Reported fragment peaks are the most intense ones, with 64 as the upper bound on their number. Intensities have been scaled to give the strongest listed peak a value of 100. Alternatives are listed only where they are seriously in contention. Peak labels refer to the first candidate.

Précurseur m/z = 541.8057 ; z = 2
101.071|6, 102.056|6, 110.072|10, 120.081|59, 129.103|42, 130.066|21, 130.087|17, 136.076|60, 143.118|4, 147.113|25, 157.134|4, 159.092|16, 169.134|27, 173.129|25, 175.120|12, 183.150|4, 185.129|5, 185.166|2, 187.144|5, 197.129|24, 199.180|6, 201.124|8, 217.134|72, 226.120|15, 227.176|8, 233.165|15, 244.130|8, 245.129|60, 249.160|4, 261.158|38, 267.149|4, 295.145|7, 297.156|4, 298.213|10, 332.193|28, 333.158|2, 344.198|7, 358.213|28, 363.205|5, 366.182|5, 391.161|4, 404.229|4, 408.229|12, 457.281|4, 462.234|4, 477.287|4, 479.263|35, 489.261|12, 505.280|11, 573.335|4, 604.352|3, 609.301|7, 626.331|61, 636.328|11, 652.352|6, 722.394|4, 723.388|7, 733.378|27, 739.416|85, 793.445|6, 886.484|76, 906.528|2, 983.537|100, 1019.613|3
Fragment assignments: 983.537 y8, 739.416 y6, 886.484 y7, 217.134 int(PF-28), 626.331 y5, 245.129 int(PF), 120.081 imm. F, 129.103 y1-18, 261.158 y2, 479.263 y4, 332.193 y3, 358.213 int(PFL), 169.134 a2, 147.113 y1, 197.129 b2, 130.087 y1-17, 408.229 int(FLF), 505.280 int(PFLF), 244.130 y2-17, 609.301 y5-17, 295.145 int(FF), 723.388 int(PFLFFA), 344.198 b3, 652.352 int(PFLFF), 366.182 int(FFA), 267.149 int(FF-28), 457.281 b4, 462.234 y4-17, 722.394 y6-17, 604.352 b5, 333.158 int(FAN)
Proposed sequence: VPFLFFANK 0.99
Mods: none | Molecular formula: C56H79N11O11 | Theoretical neutral mass: 1081.5961 Da | Precursor mass error: +0.7 ppm | Matched intensity: 72% | Bond coverage: 8 of 8 | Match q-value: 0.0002 | Protein: ADP-ribosylation factor-like protein 6 (Tb08.5H5.790, Q57UH8) | Taxon: Trypanosoma brucei

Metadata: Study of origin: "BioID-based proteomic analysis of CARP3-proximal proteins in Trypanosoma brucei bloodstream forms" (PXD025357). Sample: Trypanosoma brucei. Recorded for this sample: material: cells; time: bloodstream form. enzyme=trypsin. Instrument of acquisition: Q Exactive. Fragments with a clear isotope pattern were recalculated as singly charged ions.